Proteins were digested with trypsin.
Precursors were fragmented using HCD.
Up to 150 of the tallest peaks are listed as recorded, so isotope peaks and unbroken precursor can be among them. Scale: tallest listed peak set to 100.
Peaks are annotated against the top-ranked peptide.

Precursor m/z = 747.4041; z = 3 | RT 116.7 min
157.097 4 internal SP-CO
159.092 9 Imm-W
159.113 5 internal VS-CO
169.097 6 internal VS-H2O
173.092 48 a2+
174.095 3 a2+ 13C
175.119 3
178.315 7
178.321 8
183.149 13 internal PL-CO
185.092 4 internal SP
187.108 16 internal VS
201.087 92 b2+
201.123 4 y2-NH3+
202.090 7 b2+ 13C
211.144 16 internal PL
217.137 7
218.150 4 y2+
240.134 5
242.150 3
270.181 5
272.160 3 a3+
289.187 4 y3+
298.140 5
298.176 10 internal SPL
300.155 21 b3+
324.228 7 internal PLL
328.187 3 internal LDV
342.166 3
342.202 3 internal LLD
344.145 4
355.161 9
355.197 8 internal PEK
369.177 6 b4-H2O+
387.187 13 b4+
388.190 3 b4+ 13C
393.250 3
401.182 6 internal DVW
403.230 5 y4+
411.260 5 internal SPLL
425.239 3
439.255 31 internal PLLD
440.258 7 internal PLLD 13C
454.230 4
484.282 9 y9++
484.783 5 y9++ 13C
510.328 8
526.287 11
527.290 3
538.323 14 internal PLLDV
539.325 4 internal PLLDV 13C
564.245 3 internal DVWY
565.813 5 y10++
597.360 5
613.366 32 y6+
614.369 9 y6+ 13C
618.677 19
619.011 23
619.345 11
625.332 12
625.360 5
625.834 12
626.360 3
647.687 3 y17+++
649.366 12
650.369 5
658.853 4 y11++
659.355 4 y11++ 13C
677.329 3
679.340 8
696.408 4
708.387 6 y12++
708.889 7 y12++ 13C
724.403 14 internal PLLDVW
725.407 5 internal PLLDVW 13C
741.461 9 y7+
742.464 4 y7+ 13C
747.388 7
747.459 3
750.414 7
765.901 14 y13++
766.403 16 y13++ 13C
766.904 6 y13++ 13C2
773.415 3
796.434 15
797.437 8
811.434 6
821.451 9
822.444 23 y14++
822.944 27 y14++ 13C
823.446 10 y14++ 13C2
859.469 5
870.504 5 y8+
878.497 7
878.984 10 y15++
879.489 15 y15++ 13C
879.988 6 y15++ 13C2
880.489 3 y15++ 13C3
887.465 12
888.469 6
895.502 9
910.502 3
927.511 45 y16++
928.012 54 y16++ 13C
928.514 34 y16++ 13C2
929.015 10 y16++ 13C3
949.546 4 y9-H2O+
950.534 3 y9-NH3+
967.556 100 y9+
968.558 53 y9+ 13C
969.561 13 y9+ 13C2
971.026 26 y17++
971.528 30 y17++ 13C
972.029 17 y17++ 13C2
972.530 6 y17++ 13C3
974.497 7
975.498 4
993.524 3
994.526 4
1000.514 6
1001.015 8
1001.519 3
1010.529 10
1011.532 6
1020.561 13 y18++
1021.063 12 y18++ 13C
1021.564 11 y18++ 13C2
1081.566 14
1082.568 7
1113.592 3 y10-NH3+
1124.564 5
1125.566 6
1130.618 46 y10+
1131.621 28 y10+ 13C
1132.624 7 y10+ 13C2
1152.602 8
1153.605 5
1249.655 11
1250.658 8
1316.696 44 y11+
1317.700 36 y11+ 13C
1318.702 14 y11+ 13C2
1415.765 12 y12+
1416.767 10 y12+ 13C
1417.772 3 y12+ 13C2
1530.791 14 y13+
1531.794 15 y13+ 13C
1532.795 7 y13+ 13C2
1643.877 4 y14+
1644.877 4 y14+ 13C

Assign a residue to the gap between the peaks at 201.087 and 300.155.
A residue mass of 99.068, that of valine (V), matches the observed gap of 99.068.

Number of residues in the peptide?
Residue count: 20.

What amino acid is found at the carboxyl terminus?
Lysine [K].

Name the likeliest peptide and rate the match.
- AEVSPLLDVWYPEKPINAAK | 99%